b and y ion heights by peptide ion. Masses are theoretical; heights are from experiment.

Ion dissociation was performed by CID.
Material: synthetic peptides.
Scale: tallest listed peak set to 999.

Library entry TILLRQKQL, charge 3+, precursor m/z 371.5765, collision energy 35
215.139 80 b2
328.223 10 b3
363.237 10 b6^2+
393.253 40 y6^2+
441.307 10 b4
449.795 999 y7^2+
506.337 60 y8^2+

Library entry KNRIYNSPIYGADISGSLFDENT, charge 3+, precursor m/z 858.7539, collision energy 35
363.151 10 y3
395.222 20 b6^2+
399.246 20 b3
438.738 60 b7^2+
478.178 30 y4
487.264 30 b8^2+
512.330 30 b4
543.806 529 b9^2+
625.246 579 y5
653.849 120 b11^2+
675.394 30 b5
689.367 250 b12^2+
738.330 80 y6
746.881 310 b13^2+
789.437 70 b6
803.423 549 b14^2+
825.362 120 y7
846.939 569 b15^2+
875.450 110 b16^2+
876.469 60 b7
882.384 60 y8
918.966 240 b17^2+
969.416 200 y9
973.521 30 b8
975.508 500 b18^2+
1049.042 749 b19^2+
1082.500 70 y10
1086.605 40 b9
1106.555 490 b20^2+
1166.558 30 y21^2+
1171.077 999 b21^2+
1197.527 80 y11
1223.580 50 y22^2+
1228.098 320 b22^2+
1268.564 20 y12
1306.690 10 b11
1325.586 120 y13
1488.649 90 y14
1698.786 10 y16

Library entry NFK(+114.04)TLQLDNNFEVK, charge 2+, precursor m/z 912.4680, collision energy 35
375.224 80 y3
489.748 10 y8^2+
504.257 519 b3
522.292 160 y4
537.783 10 b8^2+
605.304 180 b4
636.335 140 y5
651.826 20 b10^2+
718.388 330 b5
725.360 90 b11^2+
750.378 589 y6
781.912 619 y12^2+
789.881 50 b12^2+
839.415 40 b13^2+
846.447 490 b6
855.446 360 y13^2+
865.405 999 y7
959.531 320 b7
978.489 949 y8
1074.558 220 b8
1106.548 719 y9
1188.601 80 b9
1219.632 569 y10
1302.644 110 b10
1320.679 989 y11
1449.712 110 b11
1562.817 100 y12
1578.755 140 b12
1677.823 110 b13

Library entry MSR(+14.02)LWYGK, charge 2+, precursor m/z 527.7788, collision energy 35
204.134 290 y2
219.080 10 b2
277.142 90 y4^2+
333.684 30 y5^2+
367.198 430 y3
389.197 120 b3
418.742 50 y6^2+
426.215 40 b6^2+
454.726 370 b7^2+
462.259 130 y7^2+
502.281 100 b4
553.277 90 y4
666.361 110 y5
688.360 619 b5
836.478 30 y6
851.423 999 b6
908.445 729 b7
923.510 50 y7

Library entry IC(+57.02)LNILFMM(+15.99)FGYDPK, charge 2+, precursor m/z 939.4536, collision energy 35
274.122 30 b2
359.193 150 y3
387.206 60 b3
437.194 20 y7^2+
501.249 220 b4
522.256 140 y4
576.249 10 y9^2+
579.277 200 y5
614.333 370 b5
726.346 290 y6
727.417 380 b6
746.354 20 y12^2+
802.896 50 y13^2+
873.381 330 y7
874.486 400 b7
882.912 30 y14^2+
1004.422 559 y8
1005.526 430 b8
1151.490 969 y9
1152.561 809 b9
1264.574 999 y10
1299.630 120 b10
1356.651 120 b11
1377.658 140 y11
1491.701 190 y12
1519.715 280 b12
1604.785 150 y13
1634.742 539 b13

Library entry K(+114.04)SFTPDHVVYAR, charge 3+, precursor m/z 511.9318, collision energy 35
175.119 110 y1
246.156 40 y2
304.182 10 y5^2+
330.177 130 b2
372.711 450 y6^2+
395.690 10 b6^2+
409.219 300 y3
430.225 30 y7^2+
464.220 999 b7^2+
477.246 150 b3
478.751 529 y8^2+
508.288 230 y4
529.275 320 y9^2+
563.288 190 b9^2+
578.293 160 b4
602.809 420 y10^2+
607.356 579 y5
644.820 30 b10^2+
646.325 410 y11^2+
675.346 30 b5
680.338 40 b11^2+
744.415 60 y6
790.373 210 b6
859.442 10 y7
927.432 40 b7
956.495 90 y8

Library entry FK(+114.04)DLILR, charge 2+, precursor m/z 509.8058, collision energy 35
175.119 80 y1
288.203 200 y2
390.214 200 b2
401.287 170 y3
436.272 170 y6^2+
514.371 120 y4
618.325 50 b4
629.398 999 y5
731.409 90 b5
844.493 70 b6
871.536 50 y6

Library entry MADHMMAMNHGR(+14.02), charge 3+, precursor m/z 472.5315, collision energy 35
189.135 120 y1
192.111 70 y3^2+
203.085 70 b2
228.089 40 b4^2+
246.156 210 y2
249.133 110 y4^2+
293.609 40 b5^2+
314.653 110 y5^2+
318.112 100 b3
350.171 180 y6^2+
359.129 360 b6^2+
383.215 430 y3
394.648 120 b7^2+
415.692 290 y7^2+
455.171 779 b4
460.168 470 b8^2+
481.212 200 y8^2+
497.258 350 y4
517.190 60 b9^2+
549.741 509 y9^2+
586.211 230 b5
607.255 609 y10^2+
614.230 120 b11^2+
628.298 170 y5
642.773 999 y11^2+
699.336 190 y6
717.252 170 b6
788.289 250 b7
830.376 50 y7
919.329 60 b8
961.417 30 y8
1033.372 80 b9

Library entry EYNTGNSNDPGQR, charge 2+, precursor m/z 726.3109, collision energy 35
293.113 20 b2
303.178 20 y2
360.199 20 y3
407.156 20 b3
457.252 999 y4
508.204 30 b4
523.237 70 y10^2+
565.225 20 b5
572.279 180 y5
580.258 130 y11^2+
661.790 70 y12^2+
679.268 30 b6
686.322 130 y6
766.300 10 b7
773.354 200 y7
880.343 20 b8
887.397 100 y8
944.418 220 y9
995.370 440 b9
1045.466 140 y10
1159.509 30 y11
1277.503 20 b12

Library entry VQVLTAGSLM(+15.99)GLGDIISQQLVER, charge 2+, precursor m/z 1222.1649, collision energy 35
403.230 50 y3
440.287 10 b4
516.314 80 y4
541.334 10 b5
612.372 30 b6
644.373 140 y5
669.393 10 b7
756.425 30 b8
772.431 130 y6
859.463 999 y7
869.509 40 b9
916.483 10 y17^2+
952.001 10 y18^2+
972.547 400 y8
1002.525 60 y19^2+
1016.544 100 b10
1059.067 50 y20^2+
1073.566 40 b11
1085.631 210 y9
1108.601 60 y21^2+
1172.631 20 y22^2+
1186.650 200 b12
1200.658 170 y10
1243.672 20 b13
1257.680 739 y11
1358.698 70 b14
1370.764 100 y12
1427.785 450 y13
1471.782 110 b15
1574.821 250 y14
1584.867 200 b16
1671.899 50 b17
1687.905 80 y15
1774.937 70 y16
1799.957 40 b18
1831.958 190 y17
1902.995 60 y18
1928.016 30 b19

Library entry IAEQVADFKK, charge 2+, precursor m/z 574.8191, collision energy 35
185.128 140 b2
275.208 50 y2
314.171 120 b3
418.237 50 y7^2+
422.276 470 y3
442.230 130 b4
482.759 529 y8^2+
501.766 10 b9^2+
518.277 999 y9^2+
537.303 290 y4
541.298 180 b5
608.340 809 y5
612.335 60 b6
707.409 599 y6
727.362 240 b7
835.467 370 y7
874.430 120 b8
964.510 529 y8
1002.525 70 b9
1035.547 160 y9